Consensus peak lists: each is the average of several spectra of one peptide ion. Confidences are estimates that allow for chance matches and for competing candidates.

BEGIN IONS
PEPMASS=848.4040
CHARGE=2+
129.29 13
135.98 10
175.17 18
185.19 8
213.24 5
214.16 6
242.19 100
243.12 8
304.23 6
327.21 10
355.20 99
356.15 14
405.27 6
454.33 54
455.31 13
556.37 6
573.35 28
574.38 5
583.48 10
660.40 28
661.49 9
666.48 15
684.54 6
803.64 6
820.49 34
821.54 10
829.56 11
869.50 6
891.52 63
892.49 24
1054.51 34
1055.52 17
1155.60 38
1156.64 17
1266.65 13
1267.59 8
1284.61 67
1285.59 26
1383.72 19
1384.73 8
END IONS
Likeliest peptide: AQLVETYAC[Carbamidomethyl]SPATER (confidence 99%)
Theoretical neutral mass: 1694.7934 Da
Residues the ladder does not order: A1-L3, P11-A12
Explained peaks: imm(Y) = 135.98, y1 = 175.17, y2 = 304.23, y3 = 405.27, y5-NH3 = 556.37, y5 = 573.35, y5 iso1 = 574.38, y6 = 660.40, y6 iso1 = 661.49, y7 = 820.49, y7 iso1 = 821.54, y8 = 891.52, y8 iso1 = 892.49, y9 = 1054.51, y9 iso1 = 1055.52, y10 = 1155.60, y10 iso1 = 1156.64, y11-H2O = 1266.65, y11 = 1284.61, y11 iso1 = 1285.59, y12 = 1383.72, y12 iso1 = 1384.73

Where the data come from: The biological source of the sample is Zea mays. The spectra were recorded with HCD fragmentation. Expect fragment mass errors of up to 0.5 m/z.